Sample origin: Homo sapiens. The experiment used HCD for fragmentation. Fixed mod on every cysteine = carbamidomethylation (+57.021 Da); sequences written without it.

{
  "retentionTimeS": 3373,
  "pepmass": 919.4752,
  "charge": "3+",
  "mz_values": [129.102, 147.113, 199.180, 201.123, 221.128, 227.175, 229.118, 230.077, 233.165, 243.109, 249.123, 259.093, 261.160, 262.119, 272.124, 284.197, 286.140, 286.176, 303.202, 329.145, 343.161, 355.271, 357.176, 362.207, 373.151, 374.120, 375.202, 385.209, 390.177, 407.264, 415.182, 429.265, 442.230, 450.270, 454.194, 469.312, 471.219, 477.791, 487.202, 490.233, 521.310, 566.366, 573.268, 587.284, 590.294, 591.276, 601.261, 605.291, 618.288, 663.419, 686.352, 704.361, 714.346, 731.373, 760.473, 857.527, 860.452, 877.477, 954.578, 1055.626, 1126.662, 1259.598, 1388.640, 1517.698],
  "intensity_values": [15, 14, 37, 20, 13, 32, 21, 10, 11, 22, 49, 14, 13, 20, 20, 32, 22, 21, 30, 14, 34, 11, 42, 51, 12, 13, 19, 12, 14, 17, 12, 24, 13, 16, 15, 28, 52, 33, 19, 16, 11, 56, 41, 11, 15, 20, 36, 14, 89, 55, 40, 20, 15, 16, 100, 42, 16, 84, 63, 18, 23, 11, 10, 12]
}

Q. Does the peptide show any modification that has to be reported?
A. No, none.

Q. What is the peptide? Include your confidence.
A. LLGVDLGSMDEEEEIATPPPPPPPKK 99%

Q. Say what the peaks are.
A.
y1-H2O	129.102
y1	147.113
a2	199.180
b2	227.175
GVD internal	272.124
b3	284.197
DLG internal	286.140
IAT internal	286.176
DEE internal	374.120
LGVD internal	385.209
y8++	429.265
y4	469.312
y9++	477.791
y5	566.366
y6	663.419
y7	760.473
y8	857.527
y9	954.578
y10	1055.626
y11	1126.662

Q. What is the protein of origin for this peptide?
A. Stress-induced-phosphoprotein 1 (STIP1, P31948), residues 182 to 207.

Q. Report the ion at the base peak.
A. The signal at m/z 760.473 corresponds to y7, namely the last 7 residues (PPPPPKK), charge 1+.

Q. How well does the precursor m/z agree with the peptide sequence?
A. The error is +1.7 ppm, given a calculated m/z of 919.4736.

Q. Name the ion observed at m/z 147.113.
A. The peak at m/z 147.113 is y1: the last residue (K), charge 1+.